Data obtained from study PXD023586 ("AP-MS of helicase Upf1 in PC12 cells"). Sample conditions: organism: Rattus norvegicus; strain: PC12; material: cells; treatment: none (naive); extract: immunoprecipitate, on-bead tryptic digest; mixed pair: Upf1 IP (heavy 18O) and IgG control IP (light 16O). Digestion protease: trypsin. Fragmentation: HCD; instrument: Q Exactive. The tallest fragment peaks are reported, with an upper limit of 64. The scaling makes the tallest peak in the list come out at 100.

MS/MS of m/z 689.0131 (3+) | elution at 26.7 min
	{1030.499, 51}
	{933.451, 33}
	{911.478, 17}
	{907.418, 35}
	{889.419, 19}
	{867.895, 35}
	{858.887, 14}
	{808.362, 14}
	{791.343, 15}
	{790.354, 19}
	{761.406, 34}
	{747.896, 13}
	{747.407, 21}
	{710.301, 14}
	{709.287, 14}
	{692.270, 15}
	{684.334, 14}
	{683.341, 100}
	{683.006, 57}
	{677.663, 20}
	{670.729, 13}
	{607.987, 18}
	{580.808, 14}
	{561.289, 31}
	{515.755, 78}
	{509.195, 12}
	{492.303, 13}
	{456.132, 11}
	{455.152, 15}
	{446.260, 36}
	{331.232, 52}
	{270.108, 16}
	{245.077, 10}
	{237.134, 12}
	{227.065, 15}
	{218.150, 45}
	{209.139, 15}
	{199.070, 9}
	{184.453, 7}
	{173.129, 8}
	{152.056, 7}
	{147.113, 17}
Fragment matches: {"147.113": "y1", "209.139": "VH-28 internal", "218.150": "y2", "227.065": "b2-18", "237.134": "VH internal", "245.077": "b2", "270.108": "PGD internal", "331.232": "y3", "446.260": "y4", "455.152": "b5-18", "456.132": "b5-17", "515.755": "y10(2+)", "561.289": "y5", "683.006": "precursor-18(3+)", "683.341": "precursor-17(3+)", "692.270": "b7-17", "709.287": "b7", "747.407": "y14(2+)", "761.406": "y7", "790.354": "b8-18", "791.343": "b8-17", "808.362": "b8", "858.887": "b17-18(2+)", "867.895": "b17(2+)", "889.419": "b9-18", "907.418": "b9", "933.451": "y9", "1030.499": "y10"}
Ranking:
  EDGNGVHVVKPGDTVN(+0.98)DIAK | 0.99
Mods: deamidation on N16
Molecular formula: C87H141N25O33
Calculated mass: 2064.0124 Da
Neutral mass: 2064.017 Da
Order not fixed by the main ion series: E1-D2, G3-V6, G12-D13, T14-V15